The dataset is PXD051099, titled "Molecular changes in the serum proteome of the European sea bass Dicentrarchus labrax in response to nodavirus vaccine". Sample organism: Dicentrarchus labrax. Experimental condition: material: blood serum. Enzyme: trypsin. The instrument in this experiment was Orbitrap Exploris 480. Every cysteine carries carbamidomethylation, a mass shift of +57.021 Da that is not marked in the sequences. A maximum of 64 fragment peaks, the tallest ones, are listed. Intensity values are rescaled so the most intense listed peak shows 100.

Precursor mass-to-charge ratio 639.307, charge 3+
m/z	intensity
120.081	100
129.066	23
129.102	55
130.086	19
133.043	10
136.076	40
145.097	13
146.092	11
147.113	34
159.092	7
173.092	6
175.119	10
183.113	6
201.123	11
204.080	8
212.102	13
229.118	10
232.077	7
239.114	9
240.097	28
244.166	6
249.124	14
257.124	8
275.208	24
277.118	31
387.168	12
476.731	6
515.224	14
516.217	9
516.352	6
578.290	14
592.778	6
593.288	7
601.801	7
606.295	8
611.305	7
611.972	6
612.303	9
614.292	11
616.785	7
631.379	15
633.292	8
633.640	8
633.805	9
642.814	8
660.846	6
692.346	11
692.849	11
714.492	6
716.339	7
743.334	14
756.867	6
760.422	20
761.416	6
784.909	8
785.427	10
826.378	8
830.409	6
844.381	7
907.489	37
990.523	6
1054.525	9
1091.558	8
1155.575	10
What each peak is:
| m/z | ion |
|---|---|
| 147.113 | y1 |
| 275.208 | y2 |
| 516.352 | y4 |
| 631.379 | y5 |
| 760.422 | y6 |
| 907.489 | y7 |
| 1054.525 | y8 |
| 1155.575 | y9 |
| 578.290 | y9^2+ |
| 642.814 | y10^2+ |
| 692.346 | y11^2+ |
| 756.867 | y12^2+ |
| 830.409 | y13^2+ |
| 257.124 | b2 |
| 129.102 | y1-18 |
| 130.086 | y1-17 |
| 990.523 | y8-64 |
| 633.805 | y10-18^2+ |
| 239.114 | b2-18 |
| 240.097 | b2-17 |
| 387.168 | b3-17 |
| 515.224 | b4-18 |
| 614.292 | b5-18 |
| 743.334 | b6-18 |
| 844.381 | b7-18 |
| 633.640 | parent-17^3+ |
| 201.123 | EV-28 internal |
| 229.118 | EV internal |
| 249.124 | FE-28 internal |
| 277.118 | FE internal |
| 120.081 | immonium F |
| 692.849 | y11^2+ iso1 |
Call: QQFEVETM[+15.9949]FEDQIKK
Probability correct: 0.99
Close rivals: -
PTMs: oxidation on M8; Chemical formula: C84H130N20O29S; Intensity explained: 66%; Bond coverage: 12 of 14; Species: Dicentrarchus labrax; Measured neutral mass: 1914.899 Da